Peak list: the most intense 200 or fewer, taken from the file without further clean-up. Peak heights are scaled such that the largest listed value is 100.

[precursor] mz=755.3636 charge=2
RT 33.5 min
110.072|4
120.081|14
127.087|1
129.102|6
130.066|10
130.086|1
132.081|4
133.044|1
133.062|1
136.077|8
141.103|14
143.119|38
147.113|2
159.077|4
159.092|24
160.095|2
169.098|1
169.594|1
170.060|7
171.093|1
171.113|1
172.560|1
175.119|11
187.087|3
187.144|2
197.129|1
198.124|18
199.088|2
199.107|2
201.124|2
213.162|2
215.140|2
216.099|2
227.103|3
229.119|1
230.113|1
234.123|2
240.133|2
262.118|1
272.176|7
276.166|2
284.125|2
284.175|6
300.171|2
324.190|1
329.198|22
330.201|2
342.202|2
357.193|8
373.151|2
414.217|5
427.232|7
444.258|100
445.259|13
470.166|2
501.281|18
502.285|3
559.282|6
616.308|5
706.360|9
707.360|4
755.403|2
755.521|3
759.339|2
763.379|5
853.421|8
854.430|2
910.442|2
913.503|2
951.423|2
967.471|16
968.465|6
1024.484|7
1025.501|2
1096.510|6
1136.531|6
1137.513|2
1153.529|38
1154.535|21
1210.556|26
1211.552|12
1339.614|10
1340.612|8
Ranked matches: {"[Carbamidomethyl]-LWGENFFDPATR": "90%"}
Modified residues: carbamidomethylation on the N-terminus
Monoisotopic mass: 1508.7048 Da
Share of listed intensity explained: 65%
Bonds covered: 10 of 11
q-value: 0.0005
From protein: Elongation factor 2 (LOS1, Q9ASR1)
Precursor neutral mass: 1508.713 Da
Residues whose order the peaks leave open: P9-A10
Interpreted peaks: 120.081 -> imm. F | 141.103 -> internal-PA-CO | 143.119 -> a1 | 159.092 -> imm. W | 160.095 -> imm. W isotope | 169.098 -> internal-PA | 171.113 -> b1 | 175.119 -> y1 | 234.123 -> internal-NF-CO | 262.118 -> internal-NF | 276.166 -> y2 | 284.125 -> internal-DPA | 329.198 -> a2 | 330.201 -> a2 isotope | 357.193 -> b2 | 373.151 -> internal-WGE | 414.217 -> b3 | 427.232 -> y4-NH3 | 444.258 -> y4 | 445.259 -> y4 isotope | 559.282 -> y5 | 706.360 -> y6 | 707.360 -> y6 isotope | 853.421 -> y7 | 854.430 -> y7 isotope | 951.423 -> b7 | 967.471 -> y8 | 1096.510 -> y9 | 1153.529 -> y10 | 1154.535 -> y10 isotope | 1339.614 -> y11 | 1340.612 -> y11 isotope

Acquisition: Organism: Arabidopsis thaliana. Recorded for this sample: strain: Col-0; extract: anti-FLAG immunoprecipitation of pupylated proteins. Cleaved with trypsin. Data were collected with HCD fragmentation on Orbitrap Fusion Lumos.